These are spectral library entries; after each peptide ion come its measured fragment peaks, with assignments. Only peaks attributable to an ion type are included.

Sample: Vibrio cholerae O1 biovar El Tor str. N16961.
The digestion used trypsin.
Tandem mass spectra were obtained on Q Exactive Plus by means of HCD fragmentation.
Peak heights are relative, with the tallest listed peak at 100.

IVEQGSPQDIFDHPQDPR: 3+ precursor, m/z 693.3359
add_peak(101.071, 4) [imm(Q)];
add_peak(110.071, 2) [imm(H)];
add_peak(120.081, 6) [imm(F)];
add_peak(175.119, 9) [y_1];
add_peak(185.165, 26) [a_2];
add_peak(201.123, 4) [int VE-CO];
add_peak(213.160, 14) [b_2];
add_peak(226.118, 5) [int PQ];
add_peak(229.118, 2) [int VE];
add_peak(240.098, 7) [int EQ-H2O];
add_peak(255.144, 3) [y_2-NH3];
add_peak(258.108, 3) [int EQ];
add_peak(272.171, 100) [y_2];
add_peak(341.145, 7) [int PQD];
add_peak(342.202, 3) [b_3];
add_peak(478.203, 3) [int DHPQ];
add_peak(612.309, 9) [y_5];
add_peak(716.322, 3) [int PQDIFD];
add_peak(732.847, 5) [y_12++];
add_peak(749.369, 6) [y_6];
add_peak(804.873, 2) [y_14++];
add_peak(1011.465, 3) [y_8]
ID confidence: 99%

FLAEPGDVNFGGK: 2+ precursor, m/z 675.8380
add_peak(102.055, 3) [imm(E)];
add_peak(120.080, 65) [imm(F)];
add_peak(129.102, 13) [y_1-H2O];
add_peak(130.085, 4) [y_1-NH3];
add_peak(147.112, 7) [y_1];
add_peak(173.091, 3) [int AE-CO];
add_peak(185.127, 3) [int LA];
add_peak(201.085, 11) [int AE];
add_peak(233.163, 55) [a_2];
add_peak(261.157, 54) [b_2];
add_peak(270.108, 3) [int PGD];
add_peak(332.194, 29) [b_3];
add_peak(369.175, 3) [int PGDV];
add_peak(408.221, 9) [y_4];
add_peak(433.241, 7) [a_4];
add_peak(445.718, 13) [y_9++];
add_peak(461.237, 2) [b_4];
add_peak(522.262, 15) [y_5];
add_peak(621.330, 11) [y_6];
add_peak(630.286, 4) [int PGDVNF];
add_peak(793.374, 9) [y_8];
add_peak(872.413, 4) [y_9-H2O];
add_peak(873.400, 4) [y_9-NH3];
add_peak(890.430, 100) [y_9];
add_peak(1019.472, 7) [y_10];
add_peak(1090.507, 19) [b_10]
ID confidence: 99%

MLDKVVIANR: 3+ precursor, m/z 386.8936
add_peak(104.053, 58) [imm(M)];
add_peak(112.087, 11) [imm(R-NH3)];
add_peak(158.092, 22) [y_1-NH3];
add_peak(175.118, 94) [y_1];
add_peak(217.136, 46) [a_2];
add_peak(272.134, 12) [y_2-NH3];
add_peak(289.162, 12) [y_2];
add_peak(357.212, 8) [int LDK];
add_peak(360.198, 77) [y_3];
add_peak(473.282, 88) [y_4];
add_peak(572.350, 100) [y_5];
add_peak(587.318, 20) [b_5];
add_peak(671.421, 53) [y_6];
add_peak(686.388, 8) [b_6]
ID confidence: 99%